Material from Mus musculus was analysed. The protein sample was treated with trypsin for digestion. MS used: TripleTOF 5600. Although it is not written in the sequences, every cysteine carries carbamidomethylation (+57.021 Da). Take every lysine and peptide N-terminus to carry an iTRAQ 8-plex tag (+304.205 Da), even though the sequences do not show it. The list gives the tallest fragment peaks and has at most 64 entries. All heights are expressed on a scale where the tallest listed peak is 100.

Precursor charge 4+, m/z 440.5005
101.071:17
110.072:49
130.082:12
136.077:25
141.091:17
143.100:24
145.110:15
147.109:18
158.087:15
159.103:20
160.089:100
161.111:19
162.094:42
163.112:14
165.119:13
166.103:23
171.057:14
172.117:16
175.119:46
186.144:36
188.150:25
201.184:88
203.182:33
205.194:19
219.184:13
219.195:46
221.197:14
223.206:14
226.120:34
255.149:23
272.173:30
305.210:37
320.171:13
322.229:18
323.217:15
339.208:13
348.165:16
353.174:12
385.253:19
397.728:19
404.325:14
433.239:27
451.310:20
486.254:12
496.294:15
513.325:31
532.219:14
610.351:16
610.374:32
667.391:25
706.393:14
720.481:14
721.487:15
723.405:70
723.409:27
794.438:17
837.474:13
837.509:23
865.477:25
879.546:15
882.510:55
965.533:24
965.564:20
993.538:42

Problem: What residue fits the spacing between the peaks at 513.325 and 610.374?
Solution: The separation is 97.049, consistent with proline (P) at residue mass 97.053.

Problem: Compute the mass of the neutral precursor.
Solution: Neutral mass = 4 × (m/z − 1.00728) = 1757.973 Da.

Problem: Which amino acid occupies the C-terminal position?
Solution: Arginine, written R.

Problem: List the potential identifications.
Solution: RFDAAQVGPQIPR (prob. 0.99)

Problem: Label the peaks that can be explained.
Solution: 101.071 is Q immonium, 175.119 is y1, 255.149 is y2-NH3, 272.173 is y2, 305.210 is tag ion, 385.253 is y3, 397.728 is b4²⁺, 433.239 is b5²⁺, 496.294 is y4-NH3, 513.325 is y4, 610.374 is y5, 667.391 is y6, 706.393 is b3-NH3, 723.409 is b3, 794.438 is b4, 865.477 is b5, 965.564 is y9, 993.538 is b6

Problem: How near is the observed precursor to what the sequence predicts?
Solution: With a calculated m/z of 440.5034, the error comes to -6.5 ppm.

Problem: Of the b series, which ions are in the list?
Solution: b3, b4, b5 and b6.